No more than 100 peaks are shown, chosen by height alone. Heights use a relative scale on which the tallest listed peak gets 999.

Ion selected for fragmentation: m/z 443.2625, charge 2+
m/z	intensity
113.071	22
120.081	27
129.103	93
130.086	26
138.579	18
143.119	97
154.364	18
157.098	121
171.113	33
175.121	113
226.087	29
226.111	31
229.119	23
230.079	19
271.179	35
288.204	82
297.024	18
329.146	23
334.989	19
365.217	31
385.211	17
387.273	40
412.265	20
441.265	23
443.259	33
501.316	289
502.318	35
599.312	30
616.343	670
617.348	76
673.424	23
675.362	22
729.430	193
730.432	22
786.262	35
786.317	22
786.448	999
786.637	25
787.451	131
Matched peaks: a2 = 129.103, int(GI-CO) = 143.119, b2 = 157.098, int(GI) = 171.113, y1 = 175.121, int(ID) = 229.119, int(DN) = 230.079, y2-NH3 = 271.179, y2 = 288.204, int(DNV) = 329.146, y6++ = 365.217, b4 = 385.211, y3 = 387.273, y4 = 501.316, y4 M+1 = 502.318, y5-NH3 = 599.312, y5 = 616.343, y5 M+1 = 617.348, y6 = 729.430, y6 M+1 = 730.432, y7 = 786.448, y7 M+1 = 787.451
Candidate sequences:
1. VGIDNVIR [0.99]
Calculated mass: 884.5080 Da | Intensity explained: 89% | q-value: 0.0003 | Protein match: Titin (TTN, A0ABM5EUM0) | Location: 20716-20723 | Protein's organism: Pogona vitticeps | Observed mass: 884.510 Da | Order not fixed by the main ion series: none

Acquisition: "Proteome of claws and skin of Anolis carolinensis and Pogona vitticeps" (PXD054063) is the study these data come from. The study's record names Anolis carolinensis and Pogona vitticeps. Recorded for this sample: material: back skin. Digestion of the proteins employed trypsin. Precursors were fragmented using HCD; instrument: Orbitrap Exploris 480.